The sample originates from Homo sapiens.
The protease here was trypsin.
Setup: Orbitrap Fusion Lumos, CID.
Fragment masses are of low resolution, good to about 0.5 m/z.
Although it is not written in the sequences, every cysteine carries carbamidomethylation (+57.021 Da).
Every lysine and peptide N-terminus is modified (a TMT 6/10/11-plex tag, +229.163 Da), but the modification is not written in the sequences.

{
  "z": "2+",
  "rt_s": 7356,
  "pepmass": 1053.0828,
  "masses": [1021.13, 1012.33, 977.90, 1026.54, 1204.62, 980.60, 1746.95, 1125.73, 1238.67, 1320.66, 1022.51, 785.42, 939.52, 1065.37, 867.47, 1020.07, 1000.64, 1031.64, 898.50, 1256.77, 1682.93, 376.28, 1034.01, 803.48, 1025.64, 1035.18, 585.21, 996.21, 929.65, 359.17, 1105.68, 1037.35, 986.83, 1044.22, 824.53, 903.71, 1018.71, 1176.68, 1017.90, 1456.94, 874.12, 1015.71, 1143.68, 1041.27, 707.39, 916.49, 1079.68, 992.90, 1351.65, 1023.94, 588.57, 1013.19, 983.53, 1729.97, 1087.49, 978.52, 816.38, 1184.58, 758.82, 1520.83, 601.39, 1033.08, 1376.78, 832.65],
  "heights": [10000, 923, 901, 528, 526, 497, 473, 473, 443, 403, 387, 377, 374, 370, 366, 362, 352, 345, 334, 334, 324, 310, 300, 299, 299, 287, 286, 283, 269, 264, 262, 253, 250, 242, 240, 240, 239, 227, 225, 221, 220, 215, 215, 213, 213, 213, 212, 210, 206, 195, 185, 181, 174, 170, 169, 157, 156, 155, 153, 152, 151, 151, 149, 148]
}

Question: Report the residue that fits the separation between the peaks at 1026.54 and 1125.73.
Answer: That is a gap of 99.19, so it matches valine (V) (residue mass 99.07).

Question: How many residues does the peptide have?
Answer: Residues: 14.

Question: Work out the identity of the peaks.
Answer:
376.28  y1 +K
867.47  y5
980.60  y6 +L
1079.68  y7 +V
1320.66  y9 +LQ
1746.95  y13
874.12  y13++
359.17  b1 +E
585.21  b3 +PE
785.42  b5 +SI
898.50  b6 +L
1026.54  b7 +Q
1125.73  b8 +V
1238.67  b9 +L
1044.22  precursor-H2O++

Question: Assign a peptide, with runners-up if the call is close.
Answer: EPESILQVLSQM[+15.9949]EK
Match probability: 0.99

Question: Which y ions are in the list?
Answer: y1, y5, y6, y7, y9 and y13.